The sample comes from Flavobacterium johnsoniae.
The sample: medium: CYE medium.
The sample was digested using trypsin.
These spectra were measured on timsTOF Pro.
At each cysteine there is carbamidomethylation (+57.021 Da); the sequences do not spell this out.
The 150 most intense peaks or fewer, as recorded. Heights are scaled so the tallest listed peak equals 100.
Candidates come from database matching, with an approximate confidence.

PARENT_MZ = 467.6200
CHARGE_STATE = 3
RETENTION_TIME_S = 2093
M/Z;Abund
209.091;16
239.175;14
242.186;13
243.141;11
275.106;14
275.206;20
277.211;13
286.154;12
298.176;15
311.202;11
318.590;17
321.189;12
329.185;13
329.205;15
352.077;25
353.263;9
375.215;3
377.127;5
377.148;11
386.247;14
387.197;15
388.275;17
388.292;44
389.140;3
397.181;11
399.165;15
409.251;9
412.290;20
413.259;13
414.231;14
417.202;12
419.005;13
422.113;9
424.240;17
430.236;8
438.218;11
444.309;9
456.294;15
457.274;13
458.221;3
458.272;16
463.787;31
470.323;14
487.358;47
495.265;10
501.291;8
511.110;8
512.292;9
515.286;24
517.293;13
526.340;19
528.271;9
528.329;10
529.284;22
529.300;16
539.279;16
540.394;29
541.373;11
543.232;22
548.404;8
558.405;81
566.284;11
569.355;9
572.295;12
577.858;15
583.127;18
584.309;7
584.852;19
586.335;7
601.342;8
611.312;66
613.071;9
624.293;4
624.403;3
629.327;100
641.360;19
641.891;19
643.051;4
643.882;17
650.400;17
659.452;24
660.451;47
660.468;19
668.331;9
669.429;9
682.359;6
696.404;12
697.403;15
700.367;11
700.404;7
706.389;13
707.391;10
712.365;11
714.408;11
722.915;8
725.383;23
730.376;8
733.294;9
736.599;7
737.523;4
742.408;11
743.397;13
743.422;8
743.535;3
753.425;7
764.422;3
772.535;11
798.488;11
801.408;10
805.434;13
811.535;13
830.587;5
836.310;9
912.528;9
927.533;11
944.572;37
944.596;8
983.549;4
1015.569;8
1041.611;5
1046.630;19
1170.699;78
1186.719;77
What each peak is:
275.206	y2 +KK
558.405	y5 +VIA
659.452	y6 +T
772.535	y7 +L
386.247	b4
515.286	b5 +E
629.327	b6 +N
742.408	b7 +L
541.373	y5-NH3
311.202	b3-H2O
611.312	b6-H2O
725.383	b7-NH3
329.185	int NLT
Call: ISKGENLTVIAKK
How sure: 99%
Other candidates: none in contention
Modifications: none
Calculated mass: 1399.8399 Da
Precursor mass error: -1.2 ppm
Matched intensity: 21%
Bond coverage: 6 of 12
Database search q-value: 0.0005
Species: Flavobacterium johnsoniae
Measured neutral mass: 1399.838 Da
Residues whose order the peaks leave open: I1-G4, V9-A11